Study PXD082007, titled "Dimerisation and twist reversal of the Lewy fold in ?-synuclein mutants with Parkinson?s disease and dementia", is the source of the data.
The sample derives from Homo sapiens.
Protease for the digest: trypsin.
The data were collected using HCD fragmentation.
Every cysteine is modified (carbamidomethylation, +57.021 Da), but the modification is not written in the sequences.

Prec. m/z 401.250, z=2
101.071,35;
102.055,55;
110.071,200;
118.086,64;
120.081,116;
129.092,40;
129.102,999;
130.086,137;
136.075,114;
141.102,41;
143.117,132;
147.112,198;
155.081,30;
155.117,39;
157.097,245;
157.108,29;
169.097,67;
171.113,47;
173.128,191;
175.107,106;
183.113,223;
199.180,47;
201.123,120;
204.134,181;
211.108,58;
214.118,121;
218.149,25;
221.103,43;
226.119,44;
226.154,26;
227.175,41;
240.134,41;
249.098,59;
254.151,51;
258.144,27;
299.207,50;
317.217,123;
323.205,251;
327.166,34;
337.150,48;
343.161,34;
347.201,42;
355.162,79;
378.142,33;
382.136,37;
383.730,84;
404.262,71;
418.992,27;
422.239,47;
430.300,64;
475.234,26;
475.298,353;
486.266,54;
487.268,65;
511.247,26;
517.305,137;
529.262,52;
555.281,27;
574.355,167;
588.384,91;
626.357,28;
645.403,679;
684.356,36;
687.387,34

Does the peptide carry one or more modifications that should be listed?
Modifications to report: none.

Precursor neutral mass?
800.485 Da; that is (m/z − 1.00728) times 2.

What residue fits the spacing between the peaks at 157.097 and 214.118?
Measured gap 57.021 versus residue mass 57.021: a match to glycine (G).

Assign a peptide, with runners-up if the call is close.
GVGLATRK
Conf.: 98%
Other contenders: n/a

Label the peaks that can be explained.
{"y1": 147.112, "y3": 404.262, "y4": 475.298, "y5": 588.384, "y6": 645.403, "y6^2+": 323.205, "b2": 157.097, "b3": 214.118, "y1-NH3": 130.086, "a2": 129.102, "int(GL-CO)": 143.117, "int(GL)": 171.113}

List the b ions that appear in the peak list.
b2 and b3.

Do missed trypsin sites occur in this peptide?
1 found, after R7.

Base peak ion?
m/z 129.102: a2, the first 2 residues (GV), charge 1+, minus CO.

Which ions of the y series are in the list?
y1, y3, y4, y5 and y6.